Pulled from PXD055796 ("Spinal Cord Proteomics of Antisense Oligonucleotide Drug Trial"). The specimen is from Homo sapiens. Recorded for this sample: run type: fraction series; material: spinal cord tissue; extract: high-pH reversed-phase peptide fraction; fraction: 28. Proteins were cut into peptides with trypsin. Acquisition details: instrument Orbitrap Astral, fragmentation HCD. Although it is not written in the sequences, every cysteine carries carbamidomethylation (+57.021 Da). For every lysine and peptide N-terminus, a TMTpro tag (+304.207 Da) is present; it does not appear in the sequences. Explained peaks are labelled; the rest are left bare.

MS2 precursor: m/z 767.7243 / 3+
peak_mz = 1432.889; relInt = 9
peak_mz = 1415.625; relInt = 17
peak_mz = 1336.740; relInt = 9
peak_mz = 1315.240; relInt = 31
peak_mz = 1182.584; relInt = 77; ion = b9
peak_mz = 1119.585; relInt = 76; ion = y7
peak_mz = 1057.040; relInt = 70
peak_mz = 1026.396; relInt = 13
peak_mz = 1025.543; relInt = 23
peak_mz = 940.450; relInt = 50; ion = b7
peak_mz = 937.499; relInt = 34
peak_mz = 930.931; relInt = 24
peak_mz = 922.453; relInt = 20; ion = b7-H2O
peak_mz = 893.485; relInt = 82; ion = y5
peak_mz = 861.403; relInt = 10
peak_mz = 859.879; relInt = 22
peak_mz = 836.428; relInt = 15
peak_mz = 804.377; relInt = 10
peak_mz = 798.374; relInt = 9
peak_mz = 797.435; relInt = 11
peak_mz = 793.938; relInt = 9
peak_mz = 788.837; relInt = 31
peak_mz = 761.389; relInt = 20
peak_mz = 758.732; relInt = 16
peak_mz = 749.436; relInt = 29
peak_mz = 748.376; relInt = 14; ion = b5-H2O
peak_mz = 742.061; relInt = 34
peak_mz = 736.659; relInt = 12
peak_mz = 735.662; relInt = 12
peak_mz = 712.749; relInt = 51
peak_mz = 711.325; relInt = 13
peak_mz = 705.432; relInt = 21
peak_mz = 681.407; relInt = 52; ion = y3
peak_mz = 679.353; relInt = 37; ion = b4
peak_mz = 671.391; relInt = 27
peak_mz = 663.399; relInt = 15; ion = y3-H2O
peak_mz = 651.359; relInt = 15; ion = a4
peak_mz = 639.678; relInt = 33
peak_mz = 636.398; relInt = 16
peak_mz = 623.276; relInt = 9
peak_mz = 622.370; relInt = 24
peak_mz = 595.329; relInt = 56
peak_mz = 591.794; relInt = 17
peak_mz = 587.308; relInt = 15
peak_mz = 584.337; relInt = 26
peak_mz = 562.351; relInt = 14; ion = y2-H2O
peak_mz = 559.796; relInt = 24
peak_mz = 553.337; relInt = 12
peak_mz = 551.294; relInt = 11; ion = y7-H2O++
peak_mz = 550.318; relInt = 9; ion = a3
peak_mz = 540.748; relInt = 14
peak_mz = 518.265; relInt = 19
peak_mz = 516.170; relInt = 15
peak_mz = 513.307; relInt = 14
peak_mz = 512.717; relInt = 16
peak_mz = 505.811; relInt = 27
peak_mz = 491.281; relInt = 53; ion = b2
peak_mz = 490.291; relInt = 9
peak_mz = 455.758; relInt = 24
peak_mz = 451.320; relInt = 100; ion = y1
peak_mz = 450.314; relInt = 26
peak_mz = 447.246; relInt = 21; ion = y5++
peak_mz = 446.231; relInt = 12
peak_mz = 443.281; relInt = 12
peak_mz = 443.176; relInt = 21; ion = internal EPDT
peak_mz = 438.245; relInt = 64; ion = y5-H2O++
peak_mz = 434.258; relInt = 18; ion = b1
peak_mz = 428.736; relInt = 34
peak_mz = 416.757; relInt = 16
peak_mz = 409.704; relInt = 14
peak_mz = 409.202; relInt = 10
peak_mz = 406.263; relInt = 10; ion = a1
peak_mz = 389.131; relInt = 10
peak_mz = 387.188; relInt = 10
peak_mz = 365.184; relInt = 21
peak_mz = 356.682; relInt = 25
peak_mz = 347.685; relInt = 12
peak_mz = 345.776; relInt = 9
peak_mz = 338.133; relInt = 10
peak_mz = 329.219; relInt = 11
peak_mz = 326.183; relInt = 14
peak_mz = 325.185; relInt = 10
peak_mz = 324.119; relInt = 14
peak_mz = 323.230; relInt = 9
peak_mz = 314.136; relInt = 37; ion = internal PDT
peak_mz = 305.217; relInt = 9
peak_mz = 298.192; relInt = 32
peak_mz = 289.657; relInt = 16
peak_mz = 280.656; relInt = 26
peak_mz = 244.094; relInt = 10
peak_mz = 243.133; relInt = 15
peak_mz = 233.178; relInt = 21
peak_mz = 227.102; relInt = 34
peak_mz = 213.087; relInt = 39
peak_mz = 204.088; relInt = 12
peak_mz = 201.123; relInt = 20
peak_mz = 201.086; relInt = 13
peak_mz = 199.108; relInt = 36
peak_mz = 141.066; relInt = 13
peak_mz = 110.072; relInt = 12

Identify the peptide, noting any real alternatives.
{"EGSTSSSLEPEPDTEK": "99%"}

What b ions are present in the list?
b1, b2, b4, b7 and b9.